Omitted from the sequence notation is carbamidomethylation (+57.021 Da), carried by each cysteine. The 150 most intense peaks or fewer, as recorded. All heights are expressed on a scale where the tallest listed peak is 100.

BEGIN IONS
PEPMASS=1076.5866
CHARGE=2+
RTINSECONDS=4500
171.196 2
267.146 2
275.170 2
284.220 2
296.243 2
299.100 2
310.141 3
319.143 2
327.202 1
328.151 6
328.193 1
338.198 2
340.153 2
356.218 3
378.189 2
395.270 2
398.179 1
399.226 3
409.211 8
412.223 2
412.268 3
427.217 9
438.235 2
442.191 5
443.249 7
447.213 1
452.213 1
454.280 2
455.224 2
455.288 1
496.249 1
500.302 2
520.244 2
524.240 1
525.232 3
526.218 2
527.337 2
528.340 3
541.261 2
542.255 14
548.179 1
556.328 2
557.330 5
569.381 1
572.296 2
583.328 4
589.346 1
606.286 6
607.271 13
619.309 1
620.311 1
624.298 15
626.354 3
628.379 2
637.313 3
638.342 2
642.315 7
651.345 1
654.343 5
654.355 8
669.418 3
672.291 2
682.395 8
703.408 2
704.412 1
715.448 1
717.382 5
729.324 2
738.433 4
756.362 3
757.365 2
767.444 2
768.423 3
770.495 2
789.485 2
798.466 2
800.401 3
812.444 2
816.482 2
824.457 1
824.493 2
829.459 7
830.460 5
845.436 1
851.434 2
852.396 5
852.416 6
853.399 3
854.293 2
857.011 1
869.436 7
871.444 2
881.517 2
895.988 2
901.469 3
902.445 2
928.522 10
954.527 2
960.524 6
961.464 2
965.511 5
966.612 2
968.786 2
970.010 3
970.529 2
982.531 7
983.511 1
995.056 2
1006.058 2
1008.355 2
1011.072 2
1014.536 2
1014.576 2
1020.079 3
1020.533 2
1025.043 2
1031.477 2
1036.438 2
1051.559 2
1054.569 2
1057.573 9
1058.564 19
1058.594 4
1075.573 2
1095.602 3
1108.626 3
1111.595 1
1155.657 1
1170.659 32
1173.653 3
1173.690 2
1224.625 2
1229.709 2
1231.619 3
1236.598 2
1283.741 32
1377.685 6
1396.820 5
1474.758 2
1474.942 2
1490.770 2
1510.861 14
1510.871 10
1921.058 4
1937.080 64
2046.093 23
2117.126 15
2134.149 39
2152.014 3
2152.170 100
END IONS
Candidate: NTPETVNLIIEVFVEVAHK, 0.99
Calculated monoisotopic mass: 2151.1576 Da | Error: +0.5 ppm | Protein: Exportin-4 (XPO4, Q9C0E2) | Location: 847-865 | Protein's organism: Homo sapiens | Order not shown by the fragments: N1-T2, P3-E4, T5-V6, V16-K19
Peak labels: 454.280 y4 | 583.328 y5 | 682.395 y6 | 829.459 y7 | 928.522 y8 | 1057.573 y9 | 1170.659 y10 | 1283.741 y11 | 1396.820 y12 | 1510.861 y13 | 1937.080 y17 | 442.191 b4 | 642.315 b6 | 756.362 b7 | 869.436 b8 | 982.531 b9 | 1095.602 b10 | 1224.625 b11 | 267.146 y2-NH3 | 812.444 y7-NH3 | 960.524 y17-NH3 2+ | 1011.072 y18-NH3 2+ | 525.232 b5-H2O | 526.218 b5-NH3 | 624.298 b6-H2O | 851.434 b8-H2O | 852.416 b8-NH3 | 965.511 b9-NH3 | 954.527 a9 | 2152.170 p | 310.141 int TPE-H2O | 327.202 int VNL | 328.151 int TPE | 356.218 int IIE | 399.226 int VEVA | 427.217 int PETV | 455.288 int IIEV | 541.261 int PETVN | 654.343 int PETVNL | 757.365 b7 isotope | 830.460 y7 isotope

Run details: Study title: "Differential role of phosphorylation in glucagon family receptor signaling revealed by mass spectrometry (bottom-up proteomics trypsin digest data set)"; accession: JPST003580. Species sampled: Homo sapiens. Sample details: strain: FreeStyle 293-F; material: cells; treatment: vehicle (DMSO); time: 10 min. The digesting enzyme was trypsin.